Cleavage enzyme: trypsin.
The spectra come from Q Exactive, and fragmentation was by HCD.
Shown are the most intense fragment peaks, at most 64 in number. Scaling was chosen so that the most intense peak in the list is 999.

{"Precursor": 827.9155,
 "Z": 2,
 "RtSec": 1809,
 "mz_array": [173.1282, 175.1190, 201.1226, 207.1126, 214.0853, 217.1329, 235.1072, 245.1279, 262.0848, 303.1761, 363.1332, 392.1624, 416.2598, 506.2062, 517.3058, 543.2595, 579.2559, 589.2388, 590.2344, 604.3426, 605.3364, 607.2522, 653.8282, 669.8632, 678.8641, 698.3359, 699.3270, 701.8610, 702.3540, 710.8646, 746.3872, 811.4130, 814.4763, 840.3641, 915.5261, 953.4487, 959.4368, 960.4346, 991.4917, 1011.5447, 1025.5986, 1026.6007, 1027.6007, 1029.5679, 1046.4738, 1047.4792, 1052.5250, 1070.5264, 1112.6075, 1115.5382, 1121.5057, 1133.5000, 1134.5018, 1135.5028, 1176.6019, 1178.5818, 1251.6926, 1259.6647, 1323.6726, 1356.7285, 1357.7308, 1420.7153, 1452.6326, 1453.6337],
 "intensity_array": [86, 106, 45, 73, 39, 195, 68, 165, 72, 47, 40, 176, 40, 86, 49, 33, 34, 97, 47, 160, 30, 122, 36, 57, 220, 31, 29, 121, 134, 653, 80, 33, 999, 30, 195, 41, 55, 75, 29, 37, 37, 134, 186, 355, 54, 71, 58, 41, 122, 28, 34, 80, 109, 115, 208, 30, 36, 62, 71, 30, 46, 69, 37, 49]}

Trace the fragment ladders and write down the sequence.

The precursor appears at m/z 827.9155 with charge 2+; its neutral mass is 1653.816 Da.

From the C-terminus, the y series, with water plus one proton (19.018) as its origin:
y1 175.1190: +156.1012 = R
y2 303.1761: +128.0571 = Q
y3 416.2598: +113.0837 = L/I
y4 517.3058: +101.0460 = T
y5 604.3426: +87.0368 = S
y7 814.4763: +210.1337 = a gap that may be L/I + P (this step gives no order)
y8 915.5261: +101.0498 = T
y9 1029.5679: +114.0418 = N
y10 1176.6019: +147.0340 = M(+15.99)
y11 1323.6726: +147.0707 = F
y12 1420.7153: +97.0427 = P
The whole peptide (MH+) lies 234.11 above the last y ion, matching a gap that may be A + Y, or F + S, or H + P (this step gives no order)

Partial sequence: [234.11 Da]PFM(+15.99)NT[210.1337 Da]STLQR. Mass does not tell L from I, so L stands for either.

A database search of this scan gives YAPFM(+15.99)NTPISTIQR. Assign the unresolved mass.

The gap of 234.11 is YA, calculated 234.100.
The gap of 210.1337 is PI, calculated 210.137.
Calculated mass 1653.818 Da; observed 1653.816 Da.

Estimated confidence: high, 99%
What each peak is: 173.1282 [int(IS-CO)], 175.1190 [y1], 201.1226 [int(IS)], 207.1126 [a2], 217.1329 [int(PF-CO)], 235.1072 [b2], 245.1279 [int(PF)], 262.0848 [int(M(+15.99)N)], 303.1761 [y2], 363.1332 [int(M(+15.99)NT)], 392.1624 [int(PFM(+15.99))], 416.2598 [y3], 506.2062 [int(PFM(+15.99)N)], 517.3058 [y4], 604.3426 [y5], 607.2522 [int(PFM(+15.99)NT)], 653.8282 [y11-NH3++], 678.8641 [y12-CH4SO++], 701.8610 [y12-H2O++], 702.3540 [y12-NH3++], 710.8646 [y12++], 746.3872 [y13++], 814.4763 [y7], 915.5261 [y8], 1011.5447 [y9-H2O], 1029.5679 [y9], 1112.6075 [y10-CH4SO], 1121.5057 [b10-NH3], 1176.6019 [y10], 1259.6647 [y11-CH4SO], 1323.6726 [y11], 1356.7285 [y12-CH4SO], 1357.7308 [y12-CH4SO 13C], 1420.7153 [y12]